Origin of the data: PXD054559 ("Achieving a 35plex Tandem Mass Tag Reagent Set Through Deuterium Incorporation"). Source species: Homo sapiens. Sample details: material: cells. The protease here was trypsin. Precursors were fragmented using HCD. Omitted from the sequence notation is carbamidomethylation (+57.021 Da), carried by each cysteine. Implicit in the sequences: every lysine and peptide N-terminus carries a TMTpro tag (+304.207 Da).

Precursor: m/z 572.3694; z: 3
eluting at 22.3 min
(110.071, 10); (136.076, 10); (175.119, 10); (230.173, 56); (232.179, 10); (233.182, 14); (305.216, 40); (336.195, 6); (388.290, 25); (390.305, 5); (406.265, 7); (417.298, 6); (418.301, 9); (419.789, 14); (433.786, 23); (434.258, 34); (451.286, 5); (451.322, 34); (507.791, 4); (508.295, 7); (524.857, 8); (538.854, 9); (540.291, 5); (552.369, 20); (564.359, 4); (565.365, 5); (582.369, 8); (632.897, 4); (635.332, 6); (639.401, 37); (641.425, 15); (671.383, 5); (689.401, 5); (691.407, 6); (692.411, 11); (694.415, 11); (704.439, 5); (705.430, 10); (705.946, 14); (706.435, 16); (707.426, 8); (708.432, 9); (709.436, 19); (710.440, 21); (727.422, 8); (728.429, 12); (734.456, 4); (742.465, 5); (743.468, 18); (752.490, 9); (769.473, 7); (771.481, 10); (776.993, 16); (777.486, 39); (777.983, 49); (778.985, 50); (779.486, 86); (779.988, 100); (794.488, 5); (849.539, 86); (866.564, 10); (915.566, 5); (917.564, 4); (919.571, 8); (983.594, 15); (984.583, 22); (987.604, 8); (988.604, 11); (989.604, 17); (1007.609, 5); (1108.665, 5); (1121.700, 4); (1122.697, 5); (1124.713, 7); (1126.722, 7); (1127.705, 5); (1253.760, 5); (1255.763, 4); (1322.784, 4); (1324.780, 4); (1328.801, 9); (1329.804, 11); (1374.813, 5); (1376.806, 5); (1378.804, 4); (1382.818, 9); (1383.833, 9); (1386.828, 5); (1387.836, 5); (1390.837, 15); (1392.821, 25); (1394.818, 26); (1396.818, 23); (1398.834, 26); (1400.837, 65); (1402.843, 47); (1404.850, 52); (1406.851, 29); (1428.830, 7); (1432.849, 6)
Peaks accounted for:
451.322 → y1 +K
552.369 → y2 +T
639.401 → y3 +S
752.490 → y4 +L
849.539 → y5 +P
641.425 → y6++ +K
434.258 → b1 +E
866.564 → b2 +K
433.786 → b2++
538.854 → b4++ +PL
582.369 → b5++ +S
632.897 → b6++ +T
406.265 → a1
305.216 → whole tag
Candidates, best first:
#1 EKPLSTK (99%)
Elemental formula: C59[13C]21H138N12[15N]6O21
Calculated monoisotopic mass: 1714.0811 Da
Bond coverage: 6 of 6
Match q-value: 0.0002
Precursor neutral mass: 1714.086 Da
Stretches of unproven order: none